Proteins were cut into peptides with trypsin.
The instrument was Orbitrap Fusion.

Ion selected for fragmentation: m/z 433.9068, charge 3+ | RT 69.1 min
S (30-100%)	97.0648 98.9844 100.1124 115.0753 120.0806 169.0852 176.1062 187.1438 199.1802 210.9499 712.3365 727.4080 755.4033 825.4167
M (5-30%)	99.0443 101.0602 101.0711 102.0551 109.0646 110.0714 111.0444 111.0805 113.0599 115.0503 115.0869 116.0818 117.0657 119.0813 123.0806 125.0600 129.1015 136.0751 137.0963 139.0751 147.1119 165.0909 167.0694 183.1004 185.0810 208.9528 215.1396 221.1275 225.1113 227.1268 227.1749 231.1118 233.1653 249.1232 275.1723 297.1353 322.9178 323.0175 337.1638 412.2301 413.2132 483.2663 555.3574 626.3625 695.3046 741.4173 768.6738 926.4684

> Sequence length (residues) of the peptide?
11 amino acid residues.

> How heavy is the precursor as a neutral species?
1298.699 Da [(m/z − 1.00728) × 3].

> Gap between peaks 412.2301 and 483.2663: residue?
A gap of 71.0362 fits alanine (A), residue mass 71.0371.

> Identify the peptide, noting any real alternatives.
IIFTINDAHQK
Assignment confidence: high, 99%
Next best: none

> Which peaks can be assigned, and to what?
ion	m/z
imm. Q	101.0711
imm. H	110.0714
imm. F	120.0806
y1-H2O	129.1015
y1	147.1119
a2	199.1802
b2	227.1749
y2	275.1723
int. AHQ	337.1638
y3	412.2301
y7 2+	413.2132
y4	483.2663
y6-NH3	695.3046
y6	712.3365
y7	825.4167
y8	926.4684

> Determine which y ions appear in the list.
y1, y2, y3, y4, y6, y7 and y8.

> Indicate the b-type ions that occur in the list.
b2.